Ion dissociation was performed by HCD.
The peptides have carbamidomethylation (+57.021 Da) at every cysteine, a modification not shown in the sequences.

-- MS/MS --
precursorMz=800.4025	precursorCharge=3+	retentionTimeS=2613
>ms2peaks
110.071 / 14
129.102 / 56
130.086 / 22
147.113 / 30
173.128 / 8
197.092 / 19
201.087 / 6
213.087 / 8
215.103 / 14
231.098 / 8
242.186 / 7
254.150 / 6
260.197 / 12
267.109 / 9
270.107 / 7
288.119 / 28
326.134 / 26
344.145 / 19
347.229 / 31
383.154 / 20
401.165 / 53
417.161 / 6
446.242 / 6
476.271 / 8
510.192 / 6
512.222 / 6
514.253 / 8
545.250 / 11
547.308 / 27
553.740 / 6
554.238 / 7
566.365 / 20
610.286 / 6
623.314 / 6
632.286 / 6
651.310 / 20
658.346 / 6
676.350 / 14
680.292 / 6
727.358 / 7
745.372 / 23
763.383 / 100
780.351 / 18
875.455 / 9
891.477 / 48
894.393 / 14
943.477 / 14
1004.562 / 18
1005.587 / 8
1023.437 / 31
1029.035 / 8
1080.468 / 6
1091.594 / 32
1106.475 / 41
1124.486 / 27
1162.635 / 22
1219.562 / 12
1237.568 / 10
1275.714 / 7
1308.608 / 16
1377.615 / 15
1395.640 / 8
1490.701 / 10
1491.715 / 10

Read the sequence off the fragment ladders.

The precursor at m/z 800.4025 with charge 3+ has a neutral mass of 2398.186 Da.

y series read C-terminus first; origin at water plus a proton (19.018):
y1 147.113: +128.095 = K
y2 260.197: +113.084 = L/I
y3 347.229: +87.032 = S
y4 476.271: +129.042 = E
y5 547.308: +71.037 = A
y6 676.350: +129.042 = E
y7 763.383: +87.033 = S
y8 891.477: +128.094 = K
y9 1004.562: +113.085 = L/I
y10 1091.594: +87.032 = S
y11 1162.635: +71.041 = A
y12 1275.714: +113.079 = L/I
From the last y ion to the whole peptide (MH+): 1123.48 = an unresolved gap

b series (read from the N-terminus; start 1.007, a proton):
b2 215.103: +214.096 = a gap, perhaps D + V
b3 344.145: +129.042 = E
b4 401.165: +57.020 = G
b5 514.253: +113.088 = L/I
b6 651.310: +137.057 = H
b7 780.351: +129.041 = E
b8 894.393: +114.042 = N
b9 1023.437: +129.044 = E
b10 1124.486: +101.049 = T
b11 1237.568: +113.082 = L/I
b12 1308.608: +71.040 = A
b13 1395.640: +87.032 = S

Reading, N- to C-terminus: <gap 214.096>EGLHENETLASLKSEAESLK (unresolved stretches are given as masses). Any L could be I.

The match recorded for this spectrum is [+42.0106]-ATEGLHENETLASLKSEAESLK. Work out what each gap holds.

214.096: [+42.0106]-AT, 214.095 by calculation
Whole peptide: calculated 2398.186 Da, measured 2398.186.

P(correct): 0.99
Fragment annotation: {"y7+": 763.38, "y1-H2O+": 129.10, "b4+": 401.17, "y8+": 891.48, "b10-H2O+": 1106.48, "y10+": 1091.59, "y3+": 347.23, "b9+": 1023.44, "y1+": 147.11, "int(TEG)": 288.12, "y5+": 547.31, "b10+": 1124.49, "b3-H2O+": 326.13, "y7-H2O+": 745.37, "y11+": 1162.64, "y1-NH3+": 130.09, "b6+": 651.31, "b4-H2O+": 383.15, "b3+": 344.15, "b2-H2O+": 197.09, "y9+": 1004.56, "b7+": 780.35, "b12+": 1308.61, "b13-H2O+": 1377.62, "y17++": 943.48, "b8+": 894.39, "b2+": 215.10, "y6+": 676.35, "immonium H": 110.07, "y2+": 260.20, "b11-H2O+": 1219.56, "b14-H2O+ isotope": 1491.72, "b14-H2O+": 1490.70, "b11+": 1237.57, "int(HE)": 267.11, "b5+": 514.25, "y4+": 476.27, "int(TE)": 231.10, "int(TE-H2O)": 213.09, "b13+": 1395.64, "b10-NH3++": 554.24, "y2-H2O+": 242.19, "y12+": 1275.71, "int(TEG-H2O)": 270.11, "b10-H2O++": 553.74, "y6-H2O+": 658.35, "int(HENE)": 510.19, "int(SEAE)": 417.16, "b11-H2O++": 610.29, "a6+": 623.31, "int(EA)": 201.09, "b9++": 512.22, "y8++": 446.24}